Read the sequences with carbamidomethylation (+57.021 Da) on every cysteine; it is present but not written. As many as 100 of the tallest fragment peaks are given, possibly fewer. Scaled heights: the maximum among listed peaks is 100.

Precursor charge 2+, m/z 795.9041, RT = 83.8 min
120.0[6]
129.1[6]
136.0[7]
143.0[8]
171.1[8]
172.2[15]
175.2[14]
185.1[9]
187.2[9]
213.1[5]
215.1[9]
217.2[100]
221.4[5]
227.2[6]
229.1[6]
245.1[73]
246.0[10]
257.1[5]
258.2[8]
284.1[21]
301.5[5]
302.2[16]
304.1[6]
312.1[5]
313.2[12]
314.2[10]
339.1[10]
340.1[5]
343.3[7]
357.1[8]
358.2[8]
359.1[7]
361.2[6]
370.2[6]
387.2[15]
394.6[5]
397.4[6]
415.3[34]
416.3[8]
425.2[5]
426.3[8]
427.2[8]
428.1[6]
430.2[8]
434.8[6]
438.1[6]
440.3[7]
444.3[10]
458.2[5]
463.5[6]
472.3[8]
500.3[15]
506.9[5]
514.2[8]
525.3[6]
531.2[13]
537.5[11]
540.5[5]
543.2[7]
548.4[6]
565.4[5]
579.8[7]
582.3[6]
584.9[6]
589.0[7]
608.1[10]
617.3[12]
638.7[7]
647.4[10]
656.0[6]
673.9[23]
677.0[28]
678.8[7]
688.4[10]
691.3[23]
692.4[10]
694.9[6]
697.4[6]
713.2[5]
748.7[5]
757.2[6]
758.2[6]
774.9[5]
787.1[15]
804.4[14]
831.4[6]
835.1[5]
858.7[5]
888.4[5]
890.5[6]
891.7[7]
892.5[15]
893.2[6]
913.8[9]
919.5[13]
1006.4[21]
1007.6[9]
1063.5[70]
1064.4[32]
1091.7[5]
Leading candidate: MIIGLGSDLCNIER
Estimated confidence: 95%
Formula: C66H115N19O22S2 | Calculated monoisotopic mass: 1589.7905 Da | Precursor error: +1.9 ppm | Intensity explained: 47% | Bonds covered: 11 of 13
Fragment assignments:
m/z 175.2: y1+
m/z 217.2: a2+
m/z 245.1: b2+
m/z 304.1: y2+
m/z 387.2: a4+
m/z 415.3: b4+
m/z 416.3: b4+ isotope
m/z 500.3: a5+
m/z 514.2: y4-NH3+
m/z 531.2: y4+
m/z 617.3: y11++
m/z 673.9: y12++
m/z 691.3: y5+
m/z 692.4: y5+ isotope
m/z 787.1: precursor-H2O++
m/z 804.4: y6+
m/z 919.5: y7+
m/z 1006.4: y8+
m/z 1007.6: y8+ isotope
m/z 1063.5: y9+
m/z 1064.4: y9+ isotope

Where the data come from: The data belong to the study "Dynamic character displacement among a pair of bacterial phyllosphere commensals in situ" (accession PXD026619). Species listed for the study: Rhizobium sp. Leaf68 and Sphingomonas sp. Leaf257. Proteins were digested with trypsin. Peptides were fragmented with HCD and the spectra were recorded on Orbitrap Fusion. The fragment scans are low resolution (about ±0.5 m/z).